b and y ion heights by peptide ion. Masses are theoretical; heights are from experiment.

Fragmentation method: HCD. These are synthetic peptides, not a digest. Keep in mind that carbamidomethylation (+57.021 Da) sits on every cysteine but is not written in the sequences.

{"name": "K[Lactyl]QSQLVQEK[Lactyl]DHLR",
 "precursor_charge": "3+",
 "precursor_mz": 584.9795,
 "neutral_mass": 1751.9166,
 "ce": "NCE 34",
 "peaks": [[175.119, 100, "y1"], [997.506, 62, "y7"], [329.182, 54, "b2"], [869.448, 40, "y6"], [740.405, 34, "y5"], [425.262, 32, "y3"], [657.357, 31, "b5"], [1096.575, 29, "y8"], [544.273, 26, "b4"], [540.289, 26, "y4"], [712.878, 20, "y11²⁺"], [288.203, 18, "y2"], [499.257, 14, "y7²⁺"], [1209.659, 14, "y9"], [605.333, 12, "y9²⁺"], [548.791, 9, "y8²⁺"], [370.706, 7, "y5²⁺"]]}

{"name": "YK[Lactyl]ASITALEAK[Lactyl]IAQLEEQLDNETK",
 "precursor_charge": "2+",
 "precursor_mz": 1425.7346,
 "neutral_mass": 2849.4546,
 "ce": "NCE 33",
 "peaks": [[364.187, 100, "b2"], [435.224, 96, "b3"], [1417.681, 60, "y12"], [491.246, 51, "y4"], [606.273, 44, "y5"], [976.458, 40, "y8"], [1218.585, 40, "y10"], [719.357, 40, "y6"], [1105.501, 35, "y9"], [1530.765, 32, "y13"], [847.416, 31, "y7"], [807.425, 26, "b7"], [147.113, 25, "y1"], [522.256, 24, "b4"], [1346.643, 23, "y11"], [248.160, 21, "y2"], [1801.918, 18, "y15"], [1066.560, 15, "b18²⁺"], [1730.881, 13, "y14"], [1120.589, 9, "b10"], [736.388, 9, "b6"], [1049.551, 8, "b9"], [635.340, 6, "b5"]]}

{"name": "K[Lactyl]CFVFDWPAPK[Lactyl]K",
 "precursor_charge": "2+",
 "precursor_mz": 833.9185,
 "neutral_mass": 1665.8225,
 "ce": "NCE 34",
 "peaks": [[444.282, 100, "y3"], [612.372, 44, "y5"], [798.451, 29, "y6"], [1060.546, 22, "y8"], [1306.683, 16, "y10"], [347.229, 15, "y2"], [1159.615, 12, "y9"], [913.478, 9, "y7"], [515.319, 8, "y4"], [147.113, 8, "y1"], [361.154, 1, "b2"]]}

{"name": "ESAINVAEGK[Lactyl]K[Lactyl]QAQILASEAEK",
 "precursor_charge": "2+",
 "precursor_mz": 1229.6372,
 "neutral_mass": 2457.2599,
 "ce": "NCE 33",
 "peaks": [[747.388, 100, "y7"], [563.267, 90, "y5"], [634.304, 87, "y6"], [1387.743, 73, "y12"], [1644.880, 66, "y14"], [1059.568, 65, "y10"], [288.119, 65, "b3"], [1187.627, 58, "y11"], [860.472, 54, "y8"], [1844.960, 50, "y16"], [347.193, 40, "y3"], [988.531, 39, "y9"], [1773.923, 28, "y15"], [476.235, 26, "y4"], [614.314, 26, "b6"], [515.246, 25, "b5"], [401.203, 20, "b4"], [276.155, 19, "y2"], [147.113, 15, "y1"], [685.352, 14, "b7"], [1587.859, 13, "y13"], [217.082, 12, "b2"], [1071.532, 9, "b10"], [1944.028, 8, "y17"], [972.518, 7, "y17²⁺"], [1271.648, 7, "b11"], [814.394, 7, "b8"], [856.447, 3, "b15²⁺"]]}

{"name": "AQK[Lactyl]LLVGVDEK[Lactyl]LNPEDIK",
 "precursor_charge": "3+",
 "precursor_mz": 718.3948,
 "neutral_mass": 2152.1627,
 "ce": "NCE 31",
 "peaks": [[686.354, 100, "y11²⁺"], [601.319, 23, "y5"], [715.362, 16, "y6"], [828.446, 16, "y7"], [147.113, 16, "y1"], [400.219, 11, "b3"], [626.387, 6, "b5"], [375.224, 6, "y3"], [725.456, 5, "b6"], [301.163, 5, "y5²⁺"], [260.197, 5, "y2"], [513.303, 4, "b4"], [881.545, 4, "b8"], [782.477, 4, "b7"], [1028.562, 3, "y8"], [200.103, 3, "b2"], [825.459, 3, "b14²⁺"], [764.399, 2, "y13²⁺"], [1272.632, 1, "y10"], [391.742, 1, "b7²⁺"], [363.231, 1, "b6²⁺"], [1157.605, 1, "y9"], [977.541, 1, "y16²⁺"], [714.864, 1, "y12²⁺"], [504.266, 1, "y4"], [776.933, 1, "b13²⁺"], [996.572, 1, "b9"]]}